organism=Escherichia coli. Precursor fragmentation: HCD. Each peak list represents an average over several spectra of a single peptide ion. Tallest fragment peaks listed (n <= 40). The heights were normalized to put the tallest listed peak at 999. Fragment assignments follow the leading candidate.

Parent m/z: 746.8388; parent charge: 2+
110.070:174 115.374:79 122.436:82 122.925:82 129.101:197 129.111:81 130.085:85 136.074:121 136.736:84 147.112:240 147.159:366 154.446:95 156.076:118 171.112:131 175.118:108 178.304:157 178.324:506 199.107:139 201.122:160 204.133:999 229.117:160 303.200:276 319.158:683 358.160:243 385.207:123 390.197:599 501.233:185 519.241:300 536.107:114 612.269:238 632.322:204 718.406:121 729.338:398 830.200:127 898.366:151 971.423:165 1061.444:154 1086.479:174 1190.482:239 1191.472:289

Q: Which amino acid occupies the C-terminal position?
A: The residue is lysine (K).

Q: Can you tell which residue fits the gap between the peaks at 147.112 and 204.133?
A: The observed gap, 57.021, agrees with the residue mass of glycine (G), 57.021.

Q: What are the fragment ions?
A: 110.070 Imm-H | 129.101 y1-H2O | 130.085 y1-NH3 | 136.074 Imm-Y | 147.112 y1 | 171.112 a2 | 199.107 b2 | 204.133 y2 | 303.200 y3 | 612.269 y10 2+ | 898.366 b8 | 971.423 y8 | 1061.444 b9 | 1086.479 y9 | 1190.482 b10 | 1191.472 b10 iso1

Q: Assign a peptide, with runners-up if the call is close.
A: TPAHDFNDYEVGK (confidence 0.99)

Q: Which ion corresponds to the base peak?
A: The annotation at m/z 204.133 is y2, which stands for the last 2 residues (GK), charge 1+.

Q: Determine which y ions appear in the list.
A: y1, y2, y3, y8, y9 and y10.